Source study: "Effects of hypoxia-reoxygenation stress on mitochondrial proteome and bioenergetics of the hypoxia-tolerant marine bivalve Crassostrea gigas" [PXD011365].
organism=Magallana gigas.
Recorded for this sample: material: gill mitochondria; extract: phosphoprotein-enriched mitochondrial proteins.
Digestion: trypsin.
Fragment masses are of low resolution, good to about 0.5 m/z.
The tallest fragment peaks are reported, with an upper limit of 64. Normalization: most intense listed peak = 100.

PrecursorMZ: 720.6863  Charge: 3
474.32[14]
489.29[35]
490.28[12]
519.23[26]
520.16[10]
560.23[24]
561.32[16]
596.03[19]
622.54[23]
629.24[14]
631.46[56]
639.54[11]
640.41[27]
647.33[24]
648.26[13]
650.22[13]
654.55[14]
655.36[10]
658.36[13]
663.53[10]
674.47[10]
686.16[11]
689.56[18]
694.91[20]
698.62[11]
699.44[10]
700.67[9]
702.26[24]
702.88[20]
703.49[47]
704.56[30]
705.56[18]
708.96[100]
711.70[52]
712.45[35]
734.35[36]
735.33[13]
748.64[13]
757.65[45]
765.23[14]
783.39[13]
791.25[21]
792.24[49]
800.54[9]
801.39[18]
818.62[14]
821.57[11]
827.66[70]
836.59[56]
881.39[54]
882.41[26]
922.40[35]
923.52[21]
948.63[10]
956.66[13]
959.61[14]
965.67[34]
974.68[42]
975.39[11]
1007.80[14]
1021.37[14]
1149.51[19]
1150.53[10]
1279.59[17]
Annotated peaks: y5 (489.29) | y6 +A (560.23) | y7 +S (647.33) | y8 +S (734.35) | y9 +F (881.39) | y20²⁺ (974.68) | b7 (658.36) | b13 (1279.59) | b15²⁺ +FS (757.65) | b17²⁺ +SA (836.59) | b13-H2O²⁺ (631.46) | b17-H2O²⁺ (827.66) | b13²⁺ or b7-H2O (640.41) | y5 iso1 (490.28) | y7 iso1 (648.26) | y8 iso1 (735.33) | y9 iso1 (882.41)
Plausible peptides:
1. LVTADGTYATQSAFSSAPSSAK [90%]
Modifications: none
Elemental formula: C93H146N24O35
Calculated mass: 2159.0382 Da
Error: -0.5 ppm
Backbone bonds with an ion: 7 of 21
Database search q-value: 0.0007
Measured neutral mass: 2159.037 Da
Order not fixed by the main ion series: L1-V2, T3-T7, Y8-A13, P18-K22